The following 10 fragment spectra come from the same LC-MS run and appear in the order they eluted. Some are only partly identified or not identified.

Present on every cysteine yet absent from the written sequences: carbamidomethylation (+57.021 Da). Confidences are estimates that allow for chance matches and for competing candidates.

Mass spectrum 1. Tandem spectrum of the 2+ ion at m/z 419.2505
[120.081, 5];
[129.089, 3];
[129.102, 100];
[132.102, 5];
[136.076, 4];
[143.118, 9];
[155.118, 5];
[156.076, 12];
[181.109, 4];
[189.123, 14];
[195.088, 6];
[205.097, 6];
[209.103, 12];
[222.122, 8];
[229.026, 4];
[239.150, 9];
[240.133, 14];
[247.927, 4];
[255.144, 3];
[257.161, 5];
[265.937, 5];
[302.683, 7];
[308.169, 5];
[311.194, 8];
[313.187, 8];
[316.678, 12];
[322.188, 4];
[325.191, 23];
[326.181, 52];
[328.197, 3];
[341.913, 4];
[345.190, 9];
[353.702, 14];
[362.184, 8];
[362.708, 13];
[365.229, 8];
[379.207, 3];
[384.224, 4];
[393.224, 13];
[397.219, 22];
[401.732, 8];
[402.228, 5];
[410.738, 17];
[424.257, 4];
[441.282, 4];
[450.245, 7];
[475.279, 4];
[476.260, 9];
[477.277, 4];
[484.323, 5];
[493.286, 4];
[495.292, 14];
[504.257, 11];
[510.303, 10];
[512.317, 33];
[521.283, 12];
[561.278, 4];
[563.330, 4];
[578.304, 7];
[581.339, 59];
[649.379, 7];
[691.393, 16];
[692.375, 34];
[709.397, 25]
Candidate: KQALAHGL
ID confidence: confident, 99%
Could also be: none
Peaks accounted for: y6 (581.339); y3 (326.181); y7-NH3 (692.375); b5 (512.317); y7 (709.397); b6++ (325.191); y4 (397.219); precursor-NH3++ (410.738); y2 (189.123); b7++ (353.702); b5-NH3 (495.292); b2-NH3 (240.133); int(ALAH) (393.224); int(AH) (209.103); b6-NH3++ (316.678); y5 (510.303); b2-H2O (239.150); b7-NH3++ (345.190); int(QAL) (313.187); b6 (649.379); int(HG) (195.088); y1 (132.102); b2 (257.161); a5 (484.323); y3-H2O (308.169); b4 (441.282); int(QALA) (384.224); b4-NH3 (424.257); int(AH-CO) (181.109); int(LAH) (322.188); b3 (328.197); y4-H2O (379.207)

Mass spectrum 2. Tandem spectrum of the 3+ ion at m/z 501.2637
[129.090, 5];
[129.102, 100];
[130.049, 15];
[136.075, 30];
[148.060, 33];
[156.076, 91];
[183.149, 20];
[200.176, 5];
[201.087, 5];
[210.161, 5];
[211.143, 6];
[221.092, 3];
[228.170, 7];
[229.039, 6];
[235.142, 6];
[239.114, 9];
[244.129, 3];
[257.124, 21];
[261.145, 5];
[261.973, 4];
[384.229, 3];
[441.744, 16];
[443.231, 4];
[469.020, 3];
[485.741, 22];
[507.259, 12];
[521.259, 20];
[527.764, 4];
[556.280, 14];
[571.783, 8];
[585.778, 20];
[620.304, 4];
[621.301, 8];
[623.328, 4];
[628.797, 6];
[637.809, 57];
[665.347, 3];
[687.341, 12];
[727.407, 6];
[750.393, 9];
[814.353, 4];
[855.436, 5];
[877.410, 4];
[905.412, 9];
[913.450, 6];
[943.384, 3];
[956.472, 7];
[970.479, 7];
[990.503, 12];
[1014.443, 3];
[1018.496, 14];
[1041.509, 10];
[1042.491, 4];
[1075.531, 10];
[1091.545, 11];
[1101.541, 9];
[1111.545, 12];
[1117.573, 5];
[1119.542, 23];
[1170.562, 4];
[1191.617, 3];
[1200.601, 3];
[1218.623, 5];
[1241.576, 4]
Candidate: KVYGGDDRIGALTH
ID confidence: confident, 99%
Could also be: none
Peaks accounted for: y1 (156.076); y12++ (637.809); imm(Y) (136.075); y2 (257.124); y8++ (441.744); y11++ (556.280); y11 (1111.545); y13++ (687.341); y2-H2O (239.114); b2 (228.170); y12-H2O++ (628.797); b2-NH3 (211.143); a2 (200.176); b2-H2O (210.161); y10++ (527.764); b12++ (623.328); b6 (620.304); y7++ (384.229); b13-NH3++ (665.347)

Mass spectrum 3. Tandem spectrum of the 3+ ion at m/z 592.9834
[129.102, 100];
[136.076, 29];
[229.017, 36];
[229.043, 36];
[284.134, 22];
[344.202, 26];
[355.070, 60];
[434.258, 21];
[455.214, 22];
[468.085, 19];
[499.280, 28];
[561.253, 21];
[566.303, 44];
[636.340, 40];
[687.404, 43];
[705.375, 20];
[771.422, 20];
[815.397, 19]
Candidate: KKSYEPLEDPGVKSVT
ID confidence: probable, 90%
Could also be: none
Peaks accounted for: b2++ (129.102); y7 (687.404); b5 (636.340); imm(Y) (136.076); y7++ (344.202); int(PLED) (455.214); y4 (434.258)

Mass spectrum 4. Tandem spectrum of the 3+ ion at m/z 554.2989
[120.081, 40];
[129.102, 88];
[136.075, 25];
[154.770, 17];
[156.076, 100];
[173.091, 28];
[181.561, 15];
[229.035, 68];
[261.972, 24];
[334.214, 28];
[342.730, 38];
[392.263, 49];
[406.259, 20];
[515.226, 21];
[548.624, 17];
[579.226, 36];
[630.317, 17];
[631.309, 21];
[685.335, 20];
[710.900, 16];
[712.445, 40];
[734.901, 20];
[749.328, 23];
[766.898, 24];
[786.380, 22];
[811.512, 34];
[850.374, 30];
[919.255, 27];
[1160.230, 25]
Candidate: KNIRTVVTGIEM(ox)FH
ID confidence: probable, 90%
Could also be: none
Peaks accounted for: y1 (156.076); b6 (712.445); imm(F) (120.081); y4 (579.226); b7 (811.512); y7 (850.374); y13++ (766.898); y6 (749.328); y7-CH4SO (786.380); y4-CH4SO (515.226); y13-CH4SO++ (734.901); b7++ (406.259); precursor-NH3+++ (548.624)

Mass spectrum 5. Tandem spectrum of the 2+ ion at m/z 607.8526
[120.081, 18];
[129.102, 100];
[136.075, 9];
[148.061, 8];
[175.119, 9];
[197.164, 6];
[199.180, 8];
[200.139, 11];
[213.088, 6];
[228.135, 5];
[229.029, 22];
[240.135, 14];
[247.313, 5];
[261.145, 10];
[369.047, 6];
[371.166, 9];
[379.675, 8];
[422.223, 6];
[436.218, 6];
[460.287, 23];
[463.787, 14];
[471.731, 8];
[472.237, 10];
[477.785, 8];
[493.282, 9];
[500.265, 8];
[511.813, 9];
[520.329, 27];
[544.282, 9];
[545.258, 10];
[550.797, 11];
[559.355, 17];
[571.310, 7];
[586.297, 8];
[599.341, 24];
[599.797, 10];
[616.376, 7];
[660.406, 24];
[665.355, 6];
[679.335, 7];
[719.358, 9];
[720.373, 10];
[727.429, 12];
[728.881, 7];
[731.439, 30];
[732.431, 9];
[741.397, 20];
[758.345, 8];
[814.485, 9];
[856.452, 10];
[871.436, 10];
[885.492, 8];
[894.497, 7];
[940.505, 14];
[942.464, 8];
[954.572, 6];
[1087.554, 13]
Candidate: KELEVKNLLE
ID confidence: probable, 90%
Could also be: none
Peaks accounted for: b5 (599.341); b2-H2O (240.135); b6 (727.429); y2 (261.145); b4 (500.265); b8++ (477.785); y1 (148.061); y5 (616.376); b8 (954.572)

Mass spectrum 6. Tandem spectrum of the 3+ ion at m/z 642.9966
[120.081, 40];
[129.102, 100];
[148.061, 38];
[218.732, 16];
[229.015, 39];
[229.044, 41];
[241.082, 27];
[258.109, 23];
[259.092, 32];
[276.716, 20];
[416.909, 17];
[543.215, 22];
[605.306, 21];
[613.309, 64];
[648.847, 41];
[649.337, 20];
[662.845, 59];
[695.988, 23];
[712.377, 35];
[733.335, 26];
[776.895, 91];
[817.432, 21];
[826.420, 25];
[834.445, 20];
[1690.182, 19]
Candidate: KIKGCWDSIHVVEVQE
ID confidence: probable, 90%
Could also be: none
Peaks accounted for: b13++ (776.895); b10++ (613.309); b11++ (662.845); y1 (148.061); b12++ (712.377); y2-NH3 (259.092); b14++ (826.420); y2-H2O (258.109); b14-H2O++ (817.432)

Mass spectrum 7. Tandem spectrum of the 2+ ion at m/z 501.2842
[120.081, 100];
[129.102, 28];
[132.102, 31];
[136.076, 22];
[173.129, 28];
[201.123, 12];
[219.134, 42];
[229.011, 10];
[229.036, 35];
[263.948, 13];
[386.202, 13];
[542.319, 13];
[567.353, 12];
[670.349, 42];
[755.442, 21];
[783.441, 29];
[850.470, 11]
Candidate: KADAGGLGISI
ID confidence: probable, 90%
Could also be: none
Peaks accounted for: b8 (670.349); y2 (219.134); y1 (132.102); b9 (783.441); a9 (755.442); b4 (386.202); y2-H2O (201.123)

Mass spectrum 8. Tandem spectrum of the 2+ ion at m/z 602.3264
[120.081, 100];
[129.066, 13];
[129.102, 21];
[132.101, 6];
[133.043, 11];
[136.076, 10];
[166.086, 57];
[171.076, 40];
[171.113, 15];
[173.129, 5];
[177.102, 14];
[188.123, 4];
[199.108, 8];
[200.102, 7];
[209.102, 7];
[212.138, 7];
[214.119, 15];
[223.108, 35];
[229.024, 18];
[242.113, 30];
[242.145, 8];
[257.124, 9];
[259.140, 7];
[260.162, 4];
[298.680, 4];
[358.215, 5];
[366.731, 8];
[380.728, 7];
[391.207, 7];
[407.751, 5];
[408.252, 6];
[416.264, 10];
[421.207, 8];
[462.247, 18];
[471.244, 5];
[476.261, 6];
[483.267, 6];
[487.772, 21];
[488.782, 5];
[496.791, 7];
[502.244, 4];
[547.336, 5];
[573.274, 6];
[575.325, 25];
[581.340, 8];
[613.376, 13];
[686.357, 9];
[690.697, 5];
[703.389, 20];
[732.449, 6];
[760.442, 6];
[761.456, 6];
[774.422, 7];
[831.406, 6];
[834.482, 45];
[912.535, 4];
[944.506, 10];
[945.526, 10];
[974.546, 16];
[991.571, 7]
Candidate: (ac)-AGAQPGVHALQL
ID confidence: confident, 99%
Could also be: none
Peaks accounted for: y8 (834.482); b2 (171.076); b3 (242.113); int(PGVHAL) (575.325); int(PGVHA) (462.247); a3 (214.119); y9-NH3 (945.526); b10 (944.506); int(GAQ) (257.124); y5 (581.340); int(PGVH) (391.207); y1 (132.101); b9 (831.406); y2 (260.162)

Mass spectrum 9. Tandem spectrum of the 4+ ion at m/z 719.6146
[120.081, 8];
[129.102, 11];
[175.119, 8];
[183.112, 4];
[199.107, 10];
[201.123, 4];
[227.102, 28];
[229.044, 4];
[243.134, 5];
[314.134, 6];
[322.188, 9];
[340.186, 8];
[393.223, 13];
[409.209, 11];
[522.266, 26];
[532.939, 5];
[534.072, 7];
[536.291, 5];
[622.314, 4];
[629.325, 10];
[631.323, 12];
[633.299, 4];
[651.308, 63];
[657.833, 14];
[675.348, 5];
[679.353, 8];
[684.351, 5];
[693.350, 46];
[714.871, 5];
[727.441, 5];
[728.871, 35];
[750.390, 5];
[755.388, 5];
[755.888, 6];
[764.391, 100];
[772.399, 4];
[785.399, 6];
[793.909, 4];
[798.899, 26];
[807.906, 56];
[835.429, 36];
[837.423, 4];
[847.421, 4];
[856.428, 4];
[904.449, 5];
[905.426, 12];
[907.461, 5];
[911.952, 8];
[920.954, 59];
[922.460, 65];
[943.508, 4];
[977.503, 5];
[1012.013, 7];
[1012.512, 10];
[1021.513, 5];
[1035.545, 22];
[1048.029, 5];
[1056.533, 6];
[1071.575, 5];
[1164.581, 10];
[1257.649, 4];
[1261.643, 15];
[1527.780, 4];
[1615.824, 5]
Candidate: KFAERHCGILLDSSGPLASCHPIVNP
ID confidence: possible, 45%
Could also be: EIGIDKYLYAMRLSDETLIDIM(ox)TR - unlikely, 15%; KFAERHCGILLDSSPGLASCHPIVNP - unlikely, 5%
Peaks accounted for (first sequence): b13++ (764.391); b14++ (807.906); b14-H2O++ (798.899); y12 (1261.643); y8-H2O (905.426); y12++ (631.323); b19-NH3++ M+1 (1012.512); imm(F) (120.081); b19-NH3++ (1012.013); b13-NH3++ (755.888); b13-H2O++ (755.388); y12-H2O++ (622.314); b13 (1527.780)

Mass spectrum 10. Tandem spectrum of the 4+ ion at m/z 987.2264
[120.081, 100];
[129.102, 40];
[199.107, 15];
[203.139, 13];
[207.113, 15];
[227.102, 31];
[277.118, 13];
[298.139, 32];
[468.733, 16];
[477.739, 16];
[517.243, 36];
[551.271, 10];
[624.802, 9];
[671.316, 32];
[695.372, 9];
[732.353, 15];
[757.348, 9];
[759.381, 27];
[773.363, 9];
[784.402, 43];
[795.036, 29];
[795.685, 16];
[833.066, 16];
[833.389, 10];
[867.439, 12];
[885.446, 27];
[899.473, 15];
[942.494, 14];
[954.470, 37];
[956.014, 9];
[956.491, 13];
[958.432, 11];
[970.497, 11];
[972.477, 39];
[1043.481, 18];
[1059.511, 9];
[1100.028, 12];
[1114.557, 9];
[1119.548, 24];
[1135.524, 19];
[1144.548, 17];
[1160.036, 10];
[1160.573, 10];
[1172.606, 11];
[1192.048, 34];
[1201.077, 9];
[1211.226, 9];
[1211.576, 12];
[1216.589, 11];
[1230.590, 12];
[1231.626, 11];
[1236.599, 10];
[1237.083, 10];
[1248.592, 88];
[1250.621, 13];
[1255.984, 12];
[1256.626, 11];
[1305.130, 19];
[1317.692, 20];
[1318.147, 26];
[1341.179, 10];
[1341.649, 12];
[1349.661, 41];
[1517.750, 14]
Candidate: KICDPGLTSFEPEALGNLVEGM(ox)DFHRFYFENLLA
ID confidence: probable, 90%
Could also be: none
Peaks accounted for: imm(F) (120.081); b11 (1248.592); b7 (784.402); y23++ (1349.661); b9 (972.477); b9-H2O (954.470); b4 (517.243); b6 (671.316); int(PEA) (298.139); int(EP) (227.102); b8 (885.446); b10 (1119.548); y19-H2O++ (1135.524); y19++ (1144.548); b9-H2O++ (477.739); int(EP-CO) (199.107); y2 (203.139); int(FE) (277.118); b8-H2O (867.439); b11-H2O (1230.590); y9 (1172.606); y21++ (1236.599); b23-NH3++ (1237.083); b10-H2O++ (551.271); y20++ (1201.077); b11++ (624.802); b14++ (773.363); b21++ (1114.557)

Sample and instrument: Organism of origin: Homo sapiens. Experimental condition: material: frontal cortex; clinical group: Alzheimer's disease. enzyme=Lys-N. Note that the data were acquired on Orbitrap Eclipse with HCD fragmentation.